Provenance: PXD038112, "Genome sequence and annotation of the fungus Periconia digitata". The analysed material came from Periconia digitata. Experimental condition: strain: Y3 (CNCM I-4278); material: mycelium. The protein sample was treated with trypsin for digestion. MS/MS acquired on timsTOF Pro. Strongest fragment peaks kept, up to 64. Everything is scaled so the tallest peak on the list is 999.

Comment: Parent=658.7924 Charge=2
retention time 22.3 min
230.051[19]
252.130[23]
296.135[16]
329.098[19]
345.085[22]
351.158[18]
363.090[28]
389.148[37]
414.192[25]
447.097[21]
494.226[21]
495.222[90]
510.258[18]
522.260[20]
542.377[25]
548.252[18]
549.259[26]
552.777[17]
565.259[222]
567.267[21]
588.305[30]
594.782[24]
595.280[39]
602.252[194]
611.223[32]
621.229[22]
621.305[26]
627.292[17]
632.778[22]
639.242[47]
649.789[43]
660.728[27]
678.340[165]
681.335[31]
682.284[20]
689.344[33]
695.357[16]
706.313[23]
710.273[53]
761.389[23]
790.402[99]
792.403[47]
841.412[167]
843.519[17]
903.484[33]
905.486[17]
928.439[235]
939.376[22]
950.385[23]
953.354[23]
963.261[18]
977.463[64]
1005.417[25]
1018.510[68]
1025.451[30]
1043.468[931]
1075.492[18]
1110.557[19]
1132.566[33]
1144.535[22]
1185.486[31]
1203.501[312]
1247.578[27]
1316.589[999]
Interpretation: IC(cam)DSYIAMDTK
Estimated probability: 99%
Modified residues: carbamidomethylation on C2
Formula: C55H89N13O20S2
Calculated mass: 1315.5788 Da
Explained intensity: 71%
Bond coverage: 7 of 10
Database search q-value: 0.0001
From protein: J domain-containing protein (PDIGIT_LOCUS9580, A0A9W4ULK4)
Position in protein: 602-612
Protein's organism: Periconia digitata
Neutral mass: 1315.570 Da
Order not fixed by the main ion series: M8-K11
Interpreted peaks: y4 494.23 | y5 565.26 | y6 678.34 | y7 841.41 | y8 928.44 | y9 1043.47 | y10 1203.50 | y10^2 602.25 | b3 389.15 | b5 639.24 | y9-H2O 1025.45 | y10-H2O 1185.49 | b5-H2O 621.23 | prec-H2O^2 649.79 | prec 1316.59